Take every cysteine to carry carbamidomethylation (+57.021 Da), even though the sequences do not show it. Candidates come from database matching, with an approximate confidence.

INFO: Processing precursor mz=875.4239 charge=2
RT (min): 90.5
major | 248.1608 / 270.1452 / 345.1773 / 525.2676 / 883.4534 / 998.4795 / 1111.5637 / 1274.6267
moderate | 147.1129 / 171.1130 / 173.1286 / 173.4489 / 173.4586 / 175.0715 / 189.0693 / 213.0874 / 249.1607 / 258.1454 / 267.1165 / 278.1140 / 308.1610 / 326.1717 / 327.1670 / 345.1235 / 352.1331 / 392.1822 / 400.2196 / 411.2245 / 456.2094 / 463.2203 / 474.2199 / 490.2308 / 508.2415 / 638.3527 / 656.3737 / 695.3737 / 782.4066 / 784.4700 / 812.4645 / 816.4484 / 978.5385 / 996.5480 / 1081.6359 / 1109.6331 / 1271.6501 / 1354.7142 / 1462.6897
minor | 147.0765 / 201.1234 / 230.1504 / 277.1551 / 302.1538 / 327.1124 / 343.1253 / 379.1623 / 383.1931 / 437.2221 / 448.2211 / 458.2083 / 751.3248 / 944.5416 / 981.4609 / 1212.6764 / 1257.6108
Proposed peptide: SSIGMYLDTSGINYTK - confident, 99%
Formula: C76H120N18O27S
Theoretical neutral mass: 1748.8291 Da
Share of listed intensity explained: 66%
Bonds covered: 14 of 15
Taxon: Fusobacterium nucleatum
Peak identities: 147.0765 [a2], 147.1129 [y1], 171.1130 [internal-IG], 173.1286 [internal-SI-CO], 175.0715 [b2], 189.0693 [internal-GM], 201.1234 [internal-SI], 230.1504 [y2-H2O], 248.1608 [y2], 249.1607 [internal-YL-CO], 258.1454 [internal-SIG], 270.1452 [b3-H2O], 277.1551 [internal-YL], 278.1140 [internal-NY], 302.1538 [internal-IGM], 327.1670 [b4-H2O], 345.1773 [b4], 352.1331 [internal-GMY], 379.1623 [internal-NYT], 392.1822 [internal-YLD], 411.2245 [y3], 448.2211 [internal-GINY], 458.2083 [b5-H2O], 508.2415 [y4-NH3], 525.2676 [y4], 638.3527 [y5], 695.3737 [y6], 782.4066 [y7], 883.4534 [y8], 981.4609 [y9-NH3], 998.4795 [y9], 1111.5637 [y10], 1257.6108 [y11-NH3], 1274.6267 [y11], 1462.6897 [y13]

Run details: Taxon: Fusobacterium nucleatum subsp. nucleatum ATCC 23726. The sample: strain: ATCC 23726; material: cells; genome: NZ_CP028109.1. Proteolytic enzyme: trypsin. Run on Orbitrap Fusion, fragmented with HCD.